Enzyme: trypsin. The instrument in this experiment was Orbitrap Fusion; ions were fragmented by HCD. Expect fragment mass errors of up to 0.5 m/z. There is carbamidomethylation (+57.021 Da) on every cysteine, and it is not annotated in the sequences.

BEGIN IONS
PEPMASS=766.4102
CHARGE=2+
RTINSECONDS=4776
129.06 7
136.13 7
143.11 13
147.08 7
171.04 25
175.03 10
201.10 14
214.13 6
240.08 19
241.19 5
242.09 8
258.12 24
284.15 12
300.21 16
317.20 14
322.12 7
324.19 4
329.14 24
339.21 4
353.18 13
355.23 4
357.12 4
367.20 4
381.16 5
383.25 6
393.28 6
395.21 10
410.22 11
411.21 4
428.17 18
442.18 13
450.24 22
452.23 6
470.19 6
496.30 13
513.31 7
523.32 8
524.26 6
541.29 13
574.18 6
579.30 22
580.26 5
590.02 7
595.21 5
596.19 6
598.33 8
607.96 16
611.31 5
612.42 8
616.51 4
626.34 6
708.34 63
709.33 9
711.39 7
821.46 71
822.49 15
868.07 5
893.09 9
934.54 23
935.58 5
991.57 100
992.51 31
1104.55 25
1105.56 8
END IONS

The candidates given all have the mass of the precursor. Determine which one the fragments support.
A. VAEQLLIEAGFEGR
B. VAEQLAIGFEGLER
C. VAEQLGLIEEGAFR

Best fit: C

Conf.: very strong
Marked peaks: {"a2": 143.11, "b2": 171.04, "y1": 175.03, "b3": 300.21, "y2": 322.12, "y3": 393.28, "b4-18": 410.22, "b4": 428.17, "y4": 450.24, "y9^2": 496.30, "a5": 513.31, "b5-18": 523.32, "b5": 541.29, "y5": 579.30, "b6": 598.33, "y11-18^2": 607.96, "y6": 708.34, "y6 iso1": 709.33, "b7": 711.39, "y7": 821.46, "y7 iso1": 822.49, "y8": 934.54, "y9": 991.57, "y9 iso1": 992.51, "y10": 1104.55, "y10 iso1": 1105.56}